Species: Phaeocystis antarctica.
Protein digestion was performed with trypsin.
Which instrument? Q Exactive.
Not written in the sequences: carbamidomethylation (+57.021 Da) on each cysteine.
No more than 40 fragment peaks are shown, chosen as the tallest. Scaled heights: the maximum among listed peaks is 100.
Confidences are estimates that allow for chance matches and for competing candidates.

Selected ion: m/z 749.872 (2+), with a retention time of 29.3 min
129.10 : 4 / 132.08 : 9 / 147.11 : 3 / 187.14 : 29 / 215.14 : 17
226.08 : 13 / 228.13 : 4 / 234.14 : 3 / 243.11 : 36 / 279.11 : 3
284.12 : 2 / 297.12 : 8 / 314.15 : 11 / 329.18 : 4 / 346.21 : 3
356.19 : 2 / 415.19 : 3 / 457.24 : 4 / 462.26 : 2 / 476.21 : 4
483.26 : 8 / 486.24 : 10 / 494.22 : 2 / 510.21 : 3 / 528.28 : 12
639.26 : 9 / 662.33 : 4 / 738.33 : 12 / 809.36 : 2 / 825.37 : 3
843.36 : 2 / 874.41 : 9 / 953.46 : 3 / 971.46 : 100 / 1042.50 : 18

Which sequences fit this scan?
TLNQAPPDAEEVSK [secure]

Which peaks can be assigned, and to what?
[(129.10, "y1-18"), (147.11, "y1"), (187.14, "a2"), (215.14, "b2"), (228.13, "internal LN"), (234.14, "y2"), (243.11, "internal NQ"), (284.12, "internal PDA"), (314.15, "internal NQA"), (329.18, "b3"), (356.19, "internal LNQ"), (457.24, "b4"), (462.26, "y4"), (486.24, "y9^2"), (510.21, "internal PPDAE"), (528.28, "b5"), (639.26, "internal PPDAEE"), (662.33, "y6"), (874.41, "y8"), (953.46, "y9-18"), (971.46, "y9"), (1042.50, "y10")]

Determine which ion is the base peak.
m/z: 971.46 | Ion: y9 | Description: the last 9 residues (PPDAEEVSK), charge 1+